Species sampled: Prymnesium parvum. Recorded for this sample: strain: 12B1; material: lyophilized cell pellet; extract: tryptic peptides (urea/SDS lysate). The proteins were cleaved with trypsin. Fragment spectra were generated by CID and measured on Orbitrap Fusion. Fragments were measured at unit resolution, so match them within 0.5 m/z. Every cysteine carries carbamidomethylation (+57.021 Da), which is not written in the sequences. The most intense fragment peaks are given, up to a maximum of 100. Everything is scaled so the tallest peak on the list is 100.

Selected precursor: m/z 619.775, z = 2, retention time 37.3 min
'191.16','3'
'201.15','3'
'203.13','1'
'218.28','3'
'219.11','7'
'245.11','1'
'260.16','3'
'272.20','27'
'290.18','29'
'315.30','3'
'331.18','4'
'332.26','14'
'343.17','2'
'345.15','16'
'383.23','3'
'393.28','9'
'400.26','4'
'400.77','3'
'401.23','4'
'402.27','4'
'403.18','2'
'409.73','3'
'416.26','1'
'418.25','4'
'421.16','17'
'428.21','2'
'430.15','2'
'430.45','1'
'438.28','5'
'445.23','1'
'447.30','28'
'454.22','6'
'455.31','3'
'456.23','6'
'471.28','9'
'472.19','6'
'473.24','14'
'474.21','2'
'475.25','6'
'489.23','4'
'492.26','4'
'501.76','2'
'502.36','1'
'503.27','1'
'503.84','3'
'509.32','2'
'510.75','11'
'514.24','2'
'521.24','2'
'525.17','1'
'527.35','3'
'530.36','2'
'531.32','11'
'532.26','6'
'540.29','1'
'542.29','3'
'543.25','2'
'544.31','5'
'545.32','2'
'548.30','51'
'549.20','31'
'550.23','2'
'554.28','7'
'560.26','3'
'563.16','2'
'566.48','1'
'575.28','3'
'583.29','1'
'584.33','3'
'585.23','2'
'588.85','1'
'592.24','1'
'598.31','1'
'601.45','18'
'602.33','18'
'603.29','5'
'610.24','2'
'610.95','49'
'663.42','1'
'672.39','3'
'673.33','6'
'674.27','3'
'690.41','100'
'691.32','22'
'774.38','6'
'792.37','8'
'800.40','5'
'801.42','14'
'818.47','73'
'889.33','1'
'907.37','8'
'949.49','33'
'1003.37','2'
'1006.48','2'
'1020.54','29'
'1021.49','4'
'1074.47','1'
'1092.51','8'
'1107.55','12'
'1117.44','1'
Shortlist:
* MSAMQAATDNAK (99%)
Calculated mass: 1237.5431 Da
Cleavages seen: 10 of 11
Taxon: Prymnesium parvum
Ions assigned:
- a2, 191.16
- y2, 218.28
- b2, 219.11
- b3-H2O, 272.20
- b3, 290.18
- y3-NH3, 315.30
- y3, 332.26
- a4, 393.28
- y8(2+), 409.73
- b4, 421.16
- y4, 447.30
- y9(2+), 475.25
- y10(2+), 510.75
- y5-NH3 or b5-H2O, 531.32
- y5, 548.30
- y11(2+), 554.28
- b6-H2O or y6-NH3, 602.33
- prec-H2O(2+), 610.95
- y7-H2O, 672.39
- y7, 690.41
- b8-H2O, 774.38
- b8, 792.37
- y8-H2O, 800.40
- y8-NH3, 801.42
- y8, 818.47
- b9, 907.37
- y9, 949.49
- y10, 1020.54
- b10, 1021.49
- b11, 1092.51
- y11, 1107.55